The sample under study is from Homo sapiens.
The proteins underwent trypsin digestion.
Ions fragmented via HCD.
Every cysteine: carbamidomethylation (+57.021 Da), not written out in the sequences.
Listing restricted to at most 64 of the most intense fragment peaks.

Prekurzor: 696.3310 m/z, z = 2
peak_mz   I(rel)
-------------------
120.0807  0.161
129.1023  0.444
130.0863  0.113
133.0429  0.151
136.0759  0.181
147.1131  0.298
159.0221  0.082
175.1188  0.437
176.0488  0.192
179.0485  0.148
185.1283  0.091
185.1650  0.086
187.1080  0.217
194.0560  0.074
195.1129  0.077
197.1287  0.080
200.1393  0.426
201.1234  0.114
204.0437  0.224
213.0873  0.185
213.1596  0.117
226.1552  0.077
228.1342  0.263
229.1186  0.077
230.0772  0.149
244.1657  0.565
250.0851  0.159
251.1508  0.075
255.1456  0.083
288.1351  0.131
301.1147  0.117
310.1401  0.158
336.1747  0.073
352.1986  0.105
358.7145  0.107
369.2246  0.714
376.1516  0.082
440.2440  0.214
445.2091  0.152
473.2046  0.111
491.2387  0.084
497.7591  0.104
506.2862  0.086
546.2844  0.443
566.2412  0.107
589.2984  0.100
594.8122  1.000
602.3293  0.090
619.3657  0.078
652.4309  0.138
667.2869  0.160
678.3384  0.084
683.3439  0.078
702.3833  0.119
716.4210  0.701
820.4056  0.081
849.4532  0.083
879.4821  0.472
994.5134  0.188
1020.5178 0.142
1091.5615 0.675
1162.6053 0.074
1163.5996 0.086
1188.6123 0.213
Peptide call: [Carbamyl]-CPPDYPIHPPR
Confidence in the match: confident
Modified residues: carbamylation on the N-terminus
Error: +1.6 ppm
Explained intensity: 56%
Cleavages seen: 9 of 10
Measured neutral mass: 1390.647 Da
Residues whose order the peaks leave open: none
Ions assigned: 175.1188 is y1; 369.2246 is y3; 506.2862 is y4; 619.3657 is y5; 716.4210 is y6; 358.7145 is y6^2+; 879.4821 is y7; 440.2440 is y7^2+; 994.5134 is y8; 497.7591 is y8^2+; 1091.5615 is y9; 546.2844 is y9^2+; 1188.6123 is y10; 594.8122 is y10^2+; 204.0437 is b1; 255.1456 is y2-NH3; 352.1986 is y3-NH3; 176.0488 is a1; 195.1129 is int(PP); 213.0873 is int(PD); 251.1508 is int(IH); 310.1401 is int(PPD); 376.1516 is int(PDY); 473.2046 is int(PPDY); 683.3439 is int(PPDYPI); 133.0429 is immonium C(cam); 136.0759 is immonium Y